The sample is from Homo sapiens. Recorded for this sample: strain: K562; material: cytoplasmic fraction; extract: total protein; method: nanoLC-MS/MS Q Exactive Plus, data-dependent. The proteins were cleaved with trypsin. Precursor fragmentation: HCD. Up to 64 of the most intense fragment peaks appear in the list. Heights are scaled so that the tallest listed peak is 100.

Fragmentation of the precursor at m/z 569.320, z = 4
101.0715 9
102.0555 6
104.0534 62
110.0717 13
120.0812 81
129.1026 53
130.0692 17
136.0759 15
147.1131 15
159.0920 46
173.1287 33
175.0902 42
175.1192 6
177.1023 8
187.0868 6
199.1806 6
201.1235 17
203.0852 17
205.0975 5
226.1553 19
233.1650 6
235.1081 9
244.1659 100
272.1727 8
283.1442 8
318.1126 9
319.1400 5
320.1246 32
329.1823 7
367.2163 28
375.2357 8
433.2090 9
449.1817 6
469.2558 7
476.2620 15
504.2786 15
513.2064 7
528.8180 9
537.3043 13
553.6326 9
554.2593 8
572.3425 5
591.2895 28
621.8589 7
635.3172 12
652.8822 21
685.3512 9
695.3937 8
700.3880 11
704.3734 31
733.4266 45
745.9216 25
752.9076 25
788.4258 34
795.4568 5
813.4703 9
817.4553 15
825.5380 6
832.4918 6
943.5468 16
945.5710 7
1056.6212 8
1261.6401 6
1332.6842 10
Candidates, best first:
  SIQADGLVWGSSKLVPVGYGIK, probability 0.90
Mods: none | Molecular formula: C105H168N26O30 | Bond coverage: 10 of 21 | Taxon: Homo sapiens | Precursor neutral mass: 2273.251 Da
Ion assignments: imm Q at 101.0715; y(1)-H2O at 129.1026; imm Y at 136.0759; y(1) at 147.1131; imm W at 159.0920; a(2) at 173.1287; b(2) at 201.1235; b(3) at 329.1823; y(7)++ at 367.2163; y(5) at 537.3043; b(6)-H2O at 554.2593; y(11)-NH3++ at 572.3425; y(13)++ at 652.8822; b(7) at 685.3512; y(7) at 733.4266; y(14)++ at 745.9216; y(15)++ at 795.4568; y(8) at 832.4918; y(9) at 945.5710